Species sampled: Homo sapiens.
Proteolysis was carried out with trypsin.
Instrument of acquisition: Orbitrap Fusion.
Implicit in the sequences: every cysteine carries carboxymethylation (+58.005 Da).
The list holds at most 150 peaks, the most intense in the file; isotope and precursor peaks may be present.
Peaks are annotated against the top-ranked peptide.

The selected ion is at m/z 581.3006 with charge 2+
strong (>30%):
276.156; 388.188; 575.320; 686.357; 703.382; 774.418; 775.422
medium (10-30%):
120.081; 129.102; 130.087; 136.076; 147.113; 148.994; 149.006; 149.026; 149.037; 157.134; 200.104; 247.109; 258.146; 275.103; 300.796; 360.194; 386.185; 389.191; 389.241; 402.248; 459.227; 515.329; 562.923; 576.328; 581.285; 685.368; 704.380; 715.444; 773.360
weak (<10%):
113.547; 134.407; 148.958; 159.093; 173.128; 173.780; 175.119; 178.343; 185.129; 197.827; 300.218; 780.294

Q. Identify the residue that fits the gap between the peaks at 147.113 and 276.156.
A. The separation is 129.043, consistent with glutamate (E) at residue mass 129.043.

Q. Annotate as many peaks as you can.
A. y1-H2O = 129.10; y1-NH3 = 130.09; immonium Y = 136.08; y1 = 147.11; int. LA-CO = 157.13; immonium W = 159.09; int. LA = 185.13; int. AQ = 200.10; a2 = 247.11; y2-H2O = 258.15; b2 = 275.10; y2 = 276.16; a3 = 360.19; int. AQW = 386.19; b3 = 388.19; b3 M+1 = 389.19; y3 = 389.24; b4 = 459.23; y4 = 575.32; y4 M+1 = 576.33; y5-H2O = 685.37; y5-NH3 = 686.36; y5 = 703.38; y5 M+1 = 704.38; b6 = 773.36; y6 = 774.42; y6 M+1 = 775.42

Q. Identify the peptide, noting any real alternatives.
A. (pyro)-QYLAQWLEK
Est. probability: 99%

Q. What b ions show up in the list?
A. b2, b3, b4 and b6.

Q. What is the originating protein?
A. Signal transducer and activator of transcription 1-alpha/beta (STAT1, P42224), residues 32 to 40.